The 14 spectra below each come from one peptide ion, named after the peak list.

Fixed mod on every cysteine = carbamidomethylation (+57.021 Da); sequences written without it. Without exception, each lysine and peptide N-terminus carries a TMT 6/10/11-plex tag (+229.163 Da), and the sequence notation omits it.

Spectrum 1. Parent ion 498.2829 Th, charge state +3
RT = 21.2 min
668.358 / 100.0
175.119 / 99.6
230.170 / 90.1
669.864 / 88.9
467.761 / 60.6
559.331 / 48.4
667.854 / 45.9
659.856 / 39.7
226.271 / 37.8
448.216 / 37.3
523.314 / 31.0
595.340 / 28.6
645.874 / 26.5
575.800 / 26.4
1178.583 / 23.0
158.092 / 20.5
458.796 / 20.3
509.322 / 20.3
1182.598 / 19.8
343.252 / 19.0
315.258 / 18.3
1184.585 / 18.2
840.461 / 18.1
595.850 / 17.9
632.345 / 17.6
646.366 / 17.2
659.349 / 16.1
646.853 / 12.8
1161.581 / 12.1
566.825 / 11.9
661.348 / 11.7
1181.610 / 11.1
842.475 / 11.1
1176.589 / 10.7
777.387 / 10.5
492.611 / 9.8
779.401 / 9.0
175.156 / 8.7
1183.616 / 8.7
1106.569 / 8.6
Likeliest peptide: ITDKESGER
Confidence: high, 99%
Elemental formula: C57[13C]8H111N15[15N]2O22 | Monoisotopic mass: 1491.8299 Da
Matched peaks: 175.119 -> y1 | 448.216 -> y4 | 467.761 -> y6²⁺ | 575.800 -> y8²⁺ | 343.252 -> b1 | 559.331 -> b3 | 458.796 -> b4²⁺ | 523.314 -> b5²⁺ | 566.825 -> b6²⁺ | 595.340 -> b7²⁺ | 659.856 -> b8²⁺ | 158.092 -> y1-NH3 | 315.258 -> a1 | 492.611 -> precursor-NH3³⁺ | 230.170 -> tag ion

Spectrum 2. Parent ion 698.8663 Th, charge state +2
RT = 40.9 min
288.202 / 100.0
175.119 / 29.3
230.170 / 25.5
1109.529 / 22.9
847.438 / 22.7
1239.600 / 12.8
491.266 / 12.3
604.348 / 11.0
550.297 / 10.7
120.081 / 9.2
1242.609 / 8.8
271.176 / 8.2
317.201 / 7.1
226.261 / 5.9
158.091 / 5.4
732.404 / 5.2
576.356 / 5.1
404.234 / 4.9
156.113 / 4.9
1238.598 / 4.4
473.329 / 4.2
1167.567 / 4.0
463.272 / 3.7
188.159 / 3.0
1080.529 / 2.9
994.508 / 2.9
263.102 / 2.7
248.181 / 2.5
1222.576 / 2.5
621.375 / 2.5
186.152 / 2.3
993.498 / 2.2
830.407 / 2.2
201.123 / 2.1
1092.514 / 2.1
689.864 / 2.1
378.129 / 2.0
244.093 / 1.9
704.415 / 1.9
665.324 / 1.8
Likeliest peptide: SSSLQDFDIR
Confidence: high, 99%
Elemental formula: C57[13C]4H98N15[15N]O21 | Monoisotopic mass: 1395.7197 Da
Matched peaks: 175.119 -> y1 | 288.202 -> y2 | 550.297 -> y4 | 665.324 -> y5 | 993.498 -> y8 | 1080.529 -> y9 | 317.201 -> b1 | 404.234 -> b2 | 491.266 -> b3 | 604.348 -> b4 | 732.404 -> b5 | 847.438 -> b6 | 994.508 -> b7 | 1109.529 -> b8 | 158.091 -> y1-NH3 | 271.176 -> y2-NH3 | 830.407 -> b6-NH3 | 463.272 -> a3 | 576.356 -> a4 | 704.415 -> a5 | 689.864 -> precursor-H2O²⁺ | 201.123 -> int(SL) | 244.093 -> int(QD) | 263.102 -> int(DF) | 378.129 -> int(DFD) | 120.081 -> immonium F | 230.170 -> tag ion

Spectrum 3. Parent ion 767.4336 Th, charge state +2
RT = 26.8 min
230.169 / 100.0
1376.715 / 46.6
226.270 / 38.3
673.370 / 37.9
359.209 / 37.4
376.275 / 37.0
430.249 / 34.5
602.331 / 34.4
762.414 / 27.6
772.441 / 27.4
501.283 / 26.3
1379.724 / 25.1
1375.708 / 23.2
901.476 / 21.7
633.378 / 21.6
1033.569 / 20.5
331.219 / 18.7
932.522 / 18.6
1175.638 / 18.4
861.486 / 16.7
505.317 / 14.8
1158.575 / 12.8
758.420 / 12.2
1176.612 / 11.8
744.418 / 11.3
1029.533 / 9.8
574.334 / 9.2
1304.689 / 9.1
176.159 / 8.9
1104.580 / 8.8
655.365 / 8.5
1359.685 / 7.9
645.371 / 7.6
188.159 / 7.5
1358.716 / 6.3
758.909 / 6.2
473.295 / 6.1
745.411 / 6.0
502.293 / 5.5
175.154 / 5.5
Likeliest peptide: EAATAVEQEK
Confidence: fairly high, 90%
Elemental formula: C60[13C]8H114N14[15N]2O23 | Monoisotopic mass: 1532.8452 Da
Matched peaks: 376.275 -> y1 | 505.317 -> y2 | 633.378 -> y3 | 762.414 -> y4 | 861.486 -> y5 | 932.522 -> y6 | 1033.569 -> y7 | 1175.638 -> y9 | 359.209 -> b1 | 430.249 -> b2 | 501.283 -> b3 | 602.331 -> b4 | 673.370 -> b5 | 772.441 -> b6 | 901.476 -> b7 | 1029.533 -> b8 | 1158.575 -> b9 | 744.418 -> y4-H2O | 655.365 -> b5-H2O | 331.219 -> a1 | 473.295 -> a3 | 574.334 -> a4 | 645.371 -> a5 | 758.420 -> precursor-H2O²⁺ | 758.909 -> precursor-NH3²⁺ | 230.169 -> tag ion

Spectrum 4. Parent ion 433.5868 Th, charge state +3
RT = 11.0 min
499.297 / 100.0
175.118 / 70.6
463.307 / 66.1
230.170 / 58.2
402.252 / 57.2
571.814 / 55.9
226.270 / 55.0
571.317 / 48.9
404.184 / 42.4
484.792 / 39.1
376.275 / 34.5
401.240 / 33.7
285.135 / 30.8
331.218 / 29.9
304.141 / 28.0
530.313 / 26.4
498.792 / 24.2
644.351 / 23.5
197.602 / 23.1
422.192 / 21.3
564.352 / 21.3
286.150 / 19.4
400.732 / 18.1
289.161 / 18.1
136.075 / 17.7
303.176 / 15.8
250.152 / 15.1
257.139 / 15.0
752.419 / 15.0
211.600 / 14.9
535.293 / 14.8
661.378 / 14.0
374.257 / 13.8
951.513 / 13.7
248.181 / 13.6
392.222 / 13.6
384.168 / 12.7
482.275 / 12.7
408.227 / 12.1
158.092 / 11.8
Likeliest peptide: TAQNRPVQR
Confidence: high, 99%
Elemental formula: C51[13C]4H96N19[15N]O16 | Monoisotopic mass: 1297.7418 Da
Matched peaks: 175.118 -> y1 | 303.176 -> y2 | 499.297 -> y4 | 250.152 -> y4²⁺ | 331.218 -> b1 | 402.252 -> b2 | 530.313 -> b3 | 644.351 -> b4 | 400.732 -> b5²⁺ | 498.792 -> b7²⁺ | 158.092 -> y1-NH3 | 286.150 -> y2-NH3 | 482.275 -> y4-NH3 | 752.419 -> y6-NH3 | 951.513 -> y8-NH3 | 392.222 -> b5-NH3²⁺ | 374.257 -> a2 | 230.170 -> tag ion

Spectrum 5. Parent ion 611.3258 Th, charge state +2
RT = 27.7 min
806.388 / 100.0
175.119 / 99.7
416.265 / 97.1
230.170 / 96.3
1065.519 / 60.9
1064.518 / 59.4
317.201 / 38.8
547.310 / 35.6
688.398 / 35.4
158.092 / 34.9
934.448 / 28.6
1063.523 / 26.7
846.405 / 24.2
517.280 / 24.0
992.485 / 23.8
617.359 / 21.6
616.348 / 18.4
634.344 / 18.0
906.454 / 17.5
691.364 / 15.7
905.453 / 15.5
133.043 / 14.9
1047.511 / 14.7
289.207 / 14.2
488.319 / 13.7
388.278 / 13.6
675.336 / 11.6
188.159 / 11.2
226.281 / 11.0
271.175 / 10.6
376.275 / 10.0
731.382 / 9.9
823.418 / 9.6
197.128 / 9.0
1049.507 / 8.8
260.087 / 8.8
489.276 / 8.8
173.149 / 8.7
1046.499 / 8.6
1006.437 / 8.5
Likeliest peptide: SVMSGDQLR
Confidence: high, 99%
Elemental formula: C47[13C]4H89N14[15N]O17S | Monoisotopic mass: 1220.6386 Da
Matched peaks: 175.119 -> y1 | 675.336 -> y6 | 905.453 -> y8 | 317.201 -> b1 | 416.265 -> b2 | 547.310 -> b3 | 634.344 -> b4 | 691.364 -> b5 | 806.388 -> b6 | 934.448 -> b7 | 158.092 -> y1-NH3 | 271.175 -> y2-NH3 | 289.207 -> a1 | 388.278 -> a2 | 906.454 -> a7 | 260.087 -> int(SGD) | 230.170 -> tag ion

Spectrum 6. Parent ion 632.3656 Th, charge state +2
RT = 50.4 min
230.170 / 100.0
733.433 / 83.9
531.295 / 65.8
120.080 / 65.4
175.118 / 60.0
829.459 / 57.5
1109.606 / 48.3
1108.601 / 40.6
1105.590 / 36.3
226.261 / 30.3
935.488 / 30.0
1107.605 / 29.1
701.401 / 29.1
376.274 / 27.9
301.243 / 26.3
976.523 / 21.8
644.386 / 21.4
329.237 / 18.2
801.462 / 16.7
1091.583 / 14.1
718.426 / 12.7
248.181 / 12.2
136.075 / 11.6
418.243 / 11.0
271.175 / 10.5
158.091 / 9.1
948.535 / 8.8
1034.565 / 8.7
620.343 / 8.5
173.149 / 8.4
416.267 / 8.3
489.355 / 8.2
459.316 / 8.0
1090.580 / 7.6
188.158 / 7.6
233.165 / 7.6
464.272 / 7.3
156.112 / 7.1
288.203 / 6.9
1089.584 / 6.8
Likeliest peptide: VSDLGQFIR
Confidence: high, 99%
Elemental formula: C54[13C]4H95N14[15N]O16 | Monoisotopic mass: 1262.7186 Da
Matched peaks: 175.118 -> y1 | 288.203 -> y2 | 620.343 -> y5 | 733.433 -> y6 | 935.488 -> y8 | 329.237 -> b1 | 416.267 -> b2 | 531.295 -> b3 | 644.386 -> b4 | 701.401 -> b5 | 829.459 -> b6 | 976.523 -> b7 | 158.091 -> y1-NH3 | 271.175 -> y2-NH3 | 418.243 -> y3-NH3 | 301.243 -> a1 | 801.462 -> a6 | 948.535 -> a7 | 120.080 -> immonium F | 230.170 -> tag ion

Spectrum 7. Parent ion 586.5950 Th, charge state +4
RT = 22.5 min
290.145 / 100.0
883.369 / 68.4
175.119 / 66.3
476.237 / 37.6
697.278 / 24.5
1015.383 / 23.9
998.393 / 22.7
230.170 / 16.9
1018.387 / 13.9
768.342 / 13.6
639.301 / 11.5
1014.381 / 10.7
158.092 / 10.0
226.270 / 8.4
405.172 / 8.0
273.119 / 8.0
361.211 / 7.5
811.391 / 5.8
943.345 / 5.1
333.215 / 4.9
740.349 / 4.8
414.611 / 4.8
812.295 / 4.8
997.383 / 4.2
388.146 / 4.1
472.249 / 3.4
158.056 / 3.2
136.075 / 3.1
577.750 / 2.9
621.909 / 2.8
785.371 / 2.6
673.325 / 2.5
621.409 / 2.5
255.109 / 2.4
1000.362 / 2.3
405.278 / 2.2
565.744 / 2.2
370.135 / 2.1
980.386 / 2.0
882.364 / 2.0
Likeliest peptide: KKEPAITSQNSPEAR
Confidence: fairly high, 90%
Elemental formula: C93[13C]12H178N25[15N]3O31 | Monoisotopic mass: 2342.3526 Da
Matched peaks: 175.119 -> y1 | 472.249 -> y4 | 673.325 -> y6 | 621.409 -> b5²⁺ | 414.611 -> b5³⁺ | 158.092 -> y1-NH3 | 230.170 -> tag ion | 621.909 -> b5²⁺ isotope

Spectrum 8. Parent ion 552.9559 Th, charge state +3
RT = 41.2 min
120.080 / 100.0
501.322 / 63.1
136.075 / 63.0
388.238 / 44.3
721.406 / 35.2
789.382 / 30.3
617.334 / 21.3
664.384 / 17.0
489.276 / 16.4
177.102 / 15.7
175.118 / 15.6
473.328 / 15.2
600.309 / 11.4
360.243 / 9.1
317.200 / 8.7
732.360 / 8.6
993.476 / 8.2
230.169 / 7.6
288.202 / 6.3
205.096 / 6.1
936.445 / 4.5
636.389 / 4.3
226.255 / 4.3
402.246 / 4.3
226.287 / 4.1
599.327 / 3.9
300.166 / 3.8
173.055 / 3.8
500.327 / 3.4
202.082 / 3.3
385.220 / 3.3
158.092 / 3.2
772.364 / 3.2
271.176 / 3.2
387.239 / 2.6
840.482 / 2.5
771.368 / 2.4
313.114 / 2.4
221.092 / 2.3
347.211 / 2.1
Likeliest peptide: SAIYGFGDQSNLR
Confidence: high, 99%
Elemental formula: C70[13C]4H114N19[15N]O23 | Monoisotopic mass: 1655.8470 Da
Matched peaks: 175.118 -> y1 | 288.202 -> y2 | 402.246 -> y3 | 489.276 -> y4 | 617.334 -> y5 | 732.360 -> y6 | 789.382 -> y7 | 936.445 -> y8 | 993.476 -> y9 | 317.200 -> b1 | 388.238 -> b2 | 501.322 -> b3 | 664.384 -> b4 | 721.406 -> b5 | 158.092 -> y1-NH3 | 271.176 -> y2-NH3 | 385.220 -> y3-NH3 | 599.327 -> y5-H2O | 600.309 -> y5-NH3 | 300.166 -> y5-H2O²⁺ | 771.368 -> y7-H2O | 360.243 -> a2 | 473.328 -> a3 | 636.389 -> a4 | 173.055 -> int(GD) | 177.102 -> int(GF-CO) | 202.082 -> int(SN) | 205.096 -> int(GF) | 221.092 -> int(YG) | 120.080 -> immonium F | 136.075 -> immonium Y | 230.169 -> tag ion

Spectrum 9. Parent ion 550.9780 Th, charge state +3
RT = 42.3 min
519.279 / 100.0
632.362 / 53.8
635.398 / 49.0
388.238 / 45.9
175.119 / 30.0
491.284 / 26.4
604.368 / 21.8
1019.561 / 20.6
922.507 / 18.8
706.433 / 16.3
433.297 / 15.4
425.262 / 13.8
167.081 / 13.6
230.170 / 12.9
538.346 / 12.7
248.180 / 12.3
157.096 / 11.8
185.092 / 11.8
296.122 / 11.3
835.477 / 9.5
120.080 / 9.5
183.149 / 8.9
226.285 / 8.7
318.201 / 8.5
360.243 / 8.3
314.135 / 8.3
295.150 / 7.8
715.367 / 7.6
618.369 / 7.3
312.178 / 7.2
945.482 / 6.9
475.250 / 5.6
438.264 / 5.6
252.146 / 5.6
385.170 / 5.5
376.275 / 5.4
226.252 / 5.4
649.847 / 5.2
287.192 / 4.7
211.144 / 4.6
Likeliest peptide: GTMIPSEAPLLHR
Confidence: high, 99%
Elemental formula: C70[13C]4H124N19[15N]O20S | Monoisotopic mass: 1649.9126 Da
Matched peaks: 175.119 -> y1 | 312.178 -> y2 | 425.262 -> y3 | 538.346 -> y4 | 635.398 -> y5 | 318.201 -> y5²⁺ | 706.433 -> y6 | 835.477 -> y7 | 922.507 -> y8 | 1019.561 -> y9 | 287.192 -> b1 | 388.238 -> b2 | 519.279 -> b3 | 632.362 -> b4 | 945.482 -> b7 | 295.150 -> y2-NH3 | 618.369 -> y5-NH3 | 360.243 -> a2 | 491.284 -> a3 | 604.368 -> a4 | 157.096 -> int(PS-CO) | 167.081 -> int(PS-H2O) | 183.149 -> int(IP-CO) | 185.092 -> int(PS) | 211.144 -> int(IP) | 296.122 -> int(PSE-H2O) | 314.135 -> int(PSE) | 385.170 -> int(PSEA) | 230.170 -> tag ion

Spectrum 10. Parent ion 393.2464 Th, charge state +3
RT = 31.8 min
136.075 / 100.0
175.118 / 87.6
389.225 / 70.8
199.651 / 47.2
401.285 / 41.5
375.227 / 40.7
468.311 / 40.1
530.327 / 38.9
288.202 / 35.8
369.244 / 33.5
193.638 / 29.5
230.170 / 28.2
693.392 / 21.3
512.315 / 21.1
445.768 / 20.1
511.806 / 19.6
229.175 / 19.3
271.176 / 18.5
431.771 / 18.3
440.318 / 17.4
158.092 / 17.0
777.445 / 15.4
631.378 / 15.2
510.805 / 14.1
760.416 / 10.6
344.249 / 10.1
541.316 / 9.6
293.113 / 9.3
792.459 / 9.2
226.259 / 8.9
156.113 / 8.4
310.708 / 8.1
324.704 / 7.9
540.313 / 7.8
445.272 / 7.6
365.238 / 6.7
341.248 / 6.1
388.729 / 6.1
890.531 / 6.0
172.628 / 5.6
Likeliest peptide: RVYEILR
Confidence: high, 99%
Elemental formula: C51[13C]4H93N14[15N]O13 | Monoisotopic mass: 1176.7182 Da
Matched peaks: 175.118 -> y1 | 288.202 -> y2 | 401.285 -> y3 | 530.327 -> y4 | 693.392 -> y5 | 792.459 -> y6 | 193.638 -> b1²⁺ | 324.704 -> b3²⁺ | 777.445 -> b4 | 389.225 -> b4²⁺ | 890.531 -> b5 | 445.768 -> b5²⁺ | 158.092 -> y1-NH3 | 271.176 -> y2-NH3 | 512.315 -> y4-H2O | 468.311 -> b2-NH3 | 631.378 -> b3-NH3 | 760.416 -> b4-NH3 | 293.113 -> int(YE) | 136.075 -> immonium Y | 230.170 -> tag ion

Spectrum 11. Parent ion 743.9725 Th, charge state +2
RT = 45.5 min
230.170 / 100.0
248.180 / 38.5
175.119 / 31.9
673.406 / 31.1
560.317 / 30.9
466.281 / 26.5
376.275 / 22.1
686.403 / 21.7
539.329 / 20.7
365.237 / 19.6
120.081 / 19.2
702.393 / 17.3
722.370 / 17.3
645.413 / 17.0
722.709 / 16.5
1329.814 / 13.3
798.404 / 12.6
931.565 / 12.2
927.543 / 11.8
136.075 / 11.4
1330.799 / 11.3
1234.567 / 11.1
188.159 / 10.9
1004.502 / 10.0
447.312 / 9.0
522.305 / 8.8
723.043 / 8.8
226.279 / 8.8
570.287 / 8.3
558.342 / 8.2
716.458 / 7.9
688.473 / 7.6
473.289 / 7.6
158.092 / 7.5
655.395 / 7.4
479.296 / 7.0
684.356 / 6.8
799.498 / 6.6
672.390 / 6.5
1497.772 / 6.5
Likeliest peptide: GGTLQIQLAK
Confidence: fairly high, 90%
Elemental formula: C61[13C]8H121N15[15N]2O18 | Monoisotopic mass: 1485.9285 Da
Matched peaks: 376.275 -> y1 | 447.312 -> y2 | 558.342 -> b4 | 686.403 -> b5 | 927.543 -> b7 | 230.170 -> tag ion

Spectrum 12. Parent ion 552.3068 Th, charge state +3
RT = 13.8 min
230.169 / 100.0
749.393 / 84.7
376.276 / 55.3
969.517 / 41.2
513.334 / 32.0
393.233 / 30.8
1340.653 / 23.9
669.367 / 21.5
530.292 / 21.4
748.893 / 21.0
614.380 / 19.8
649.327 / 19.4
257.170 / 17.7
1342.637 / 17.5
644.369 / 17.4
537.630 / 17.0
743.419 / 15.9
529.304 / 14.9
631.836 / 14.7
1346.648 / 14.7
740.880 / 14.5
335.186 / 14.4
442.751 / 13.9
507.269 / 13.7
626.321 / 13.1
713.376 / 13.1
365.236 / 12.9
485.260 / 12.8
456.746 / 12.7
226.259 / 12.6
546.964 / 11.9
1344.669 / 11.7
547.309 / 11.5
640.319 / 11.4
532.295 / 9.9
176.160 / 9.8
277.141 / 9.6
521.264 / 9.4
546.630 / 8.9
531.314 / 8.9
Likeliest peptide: YHRPEETHK
Confidence: high, 99%
Elemental formula: C68[13C]8H117N19[15N]2O20 | Monoisotopic mass: 1653.8993 Da
Matched peaks: 376.276 -> y1 | 513.334 -> y2 | 257.170 -> y2²⁺ | 614.380 -> y3 | 743.419 -> y4 | 969.517 -> y6 | 485.260 -> y6²⁺ | 631.836 -> y8²⁺ | 393.233 -> b1 | 530.292 -> b2 | 456.746 -> b5²⁺ | 521.264 -> b6²⁺ | 640.319 -> b8²⁺ | 669.367 -> b3-NH3 | 335.186 -> b3-NH3²⁺ | 365.236 -> a1 | 546.630 -> precursor-NH3³⁺ | 230.169 -> tag ion | 546.964 -> precursor-NH3³⁺ isotope

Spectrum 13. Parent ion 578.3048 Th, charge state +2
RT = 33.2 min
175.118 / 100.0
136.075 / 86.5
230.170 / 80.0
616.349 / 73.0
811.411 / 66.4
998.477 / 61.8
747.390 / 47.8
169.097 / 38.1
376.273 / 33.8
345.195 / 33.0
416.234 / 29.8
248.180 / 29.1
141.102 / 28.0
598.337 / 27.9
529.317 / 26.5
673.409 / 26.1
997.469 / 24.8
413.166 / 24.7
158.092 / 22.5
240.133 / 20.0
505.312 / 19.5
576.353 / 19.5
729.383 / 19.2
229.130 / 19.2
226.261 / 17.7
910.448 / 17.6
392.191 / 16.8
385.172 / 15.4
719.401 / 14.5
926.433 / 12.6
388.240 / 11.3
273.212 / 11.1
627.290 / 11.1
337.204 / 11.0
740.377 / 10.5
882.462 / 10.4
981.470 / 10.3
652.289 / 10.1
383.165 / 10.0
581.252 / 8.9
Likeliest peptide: DAISMYAR
Confidence: high, 99%
Elemental formula: C47[13C]4H83N12[15N]O15S | Monoisotopic mass: 1154.5957 Da
Matched peaks: 175.118 -> y1 | 627.290 -> y5 | 740.377 -> y6 | 811.411 -> y7 | 345.195 -> b1 | 416.234 -> b2 | 529.317 -> b3 | 616.349 -> b4 | 747.390 -> b5 | 910.448 -> b6 | 158.092 -> y1-NH3 | 229.130 -> y2-NH3 | 392.191 -> y3-NH3 | 598.337 -> b4-H2O | 729.383 -> b5-H2O | 388.240 -> a2 | 882.462 -> a6 | 136.075 -> immonium Y | 230.170 -> tag ion

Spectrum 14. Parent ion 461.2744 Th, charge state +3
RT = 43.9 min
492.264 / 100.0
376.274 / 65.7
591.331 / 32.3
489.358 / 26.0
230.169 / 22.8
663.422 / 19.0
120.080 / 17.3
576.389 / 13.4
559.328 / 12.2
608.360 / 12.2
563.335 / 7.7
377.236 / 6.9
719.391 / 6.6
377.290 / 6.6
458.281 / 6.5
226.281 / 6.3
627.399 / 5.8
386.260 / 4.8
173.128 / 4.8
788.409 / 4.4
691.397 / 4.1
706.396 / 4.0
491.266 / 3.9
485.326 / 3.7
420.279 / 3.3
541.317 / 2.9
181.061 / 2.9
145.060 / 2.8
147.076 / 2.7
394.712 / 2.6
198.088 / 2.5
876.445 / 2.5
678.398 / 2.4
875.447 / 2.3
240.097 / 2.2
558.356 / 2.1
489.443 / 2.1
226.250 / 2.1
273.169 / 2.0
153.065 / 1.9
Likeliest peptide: FDVQSSLK
Confidence: high, 99%
Elemental formula: C57[13C]8H106N12[15N]2O18 | Monoisotopic mass: 1380.8019 Da
Matched peaks: 376.274 -> y1 | 489.358 -> y2 | 576.389 -> y3 | 663.422 -> y4 | 377.236 -> b1 | 492.264 -> b2 | 591.331 -> b3 | 719.391 -> b4 | 788.409 -> b5-H2O | 875.447 -> b6-H2O | 563.335 -> a3 | 691.397 -> a4 | 120.080 -> immonium F | 230.169 -> tag ion | 876.445 -> b6-H2O isotope

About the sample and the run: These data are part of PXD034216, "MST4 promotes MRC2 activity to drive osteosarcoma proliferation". The sample material stems from Homo sapiens. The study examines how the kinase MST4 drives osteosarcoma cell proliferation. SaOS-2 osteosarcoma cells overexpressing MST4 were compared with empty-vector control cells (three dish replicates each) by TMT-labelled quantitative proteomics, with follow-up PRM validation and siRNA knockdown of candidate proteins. Conditions of this sample: strain: SaOS-2; material: osteosarcoma cells; tmt mix: MST4 overexpression and empty vector control, three replicates each. The proteins were cleaved with trypsin. Acquisition: HCD on Orbitrap Fusion.